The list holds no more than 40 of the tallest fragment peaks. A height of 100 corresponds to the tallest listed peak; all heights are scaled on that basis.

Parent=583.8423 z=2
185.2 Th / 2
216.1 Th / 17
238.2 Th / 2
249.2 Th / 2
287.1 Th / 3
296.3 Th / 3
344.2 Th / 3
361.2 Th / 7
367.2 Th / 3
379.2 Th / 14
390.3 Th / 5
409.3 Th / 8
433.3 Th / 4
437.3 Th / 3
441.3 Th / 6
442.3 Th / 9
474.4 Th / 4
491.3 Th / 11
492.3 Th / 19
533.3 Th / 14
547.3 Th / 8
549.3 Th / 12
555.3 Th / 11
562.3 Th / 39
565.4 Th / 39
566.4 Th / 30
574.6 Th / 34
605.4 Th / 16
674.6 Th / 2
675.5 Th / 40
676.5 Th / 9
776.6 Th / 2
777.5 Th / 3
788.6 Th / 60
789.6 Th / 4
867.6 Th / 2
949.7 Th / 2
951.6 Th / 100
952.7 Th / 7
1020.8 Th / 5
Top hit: SKYLIATTAAK (confidence 0.99)
Protein's organism: Staphylococcus aureus
Precursor neutral mass: 1165.670 Da
Order taken from the database: S1-K2, T8-A9
Peak annotations: 216.1 (b2); 361.2 (b3-H2O); 379.2 (b3); 390.3 (y4); 491.3 (y5); 492.3 (b4); 562.3 (y6); 574.6 (parent-H2O(2+)); 605.4 (b5); 675.5 (y7); 676.5 (b6); 777.5 (b7); 788.6 (y8); 789.6 (y8 13C); 949.7 (b9); 951.6 (y9); 952.7 (y9 13C); 1020.8 (b10)

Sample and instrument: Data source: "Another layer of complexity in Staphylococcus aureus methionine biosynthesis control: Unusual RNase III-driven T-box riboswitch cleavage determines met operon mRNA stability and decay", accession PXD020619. The sample was sourced from Staphylococcus aureus subsp. aureus str. Newman. Conditions of this sample: strain: Newman; material: cells; medium: chemically defined medium without methionine; treatment: methionine addition after methionine deprivation; dose: 10 mM methionine. Digestion was done with trypsin. Low-resolution MS/MS; allow 0.5 m/z on fragment masses.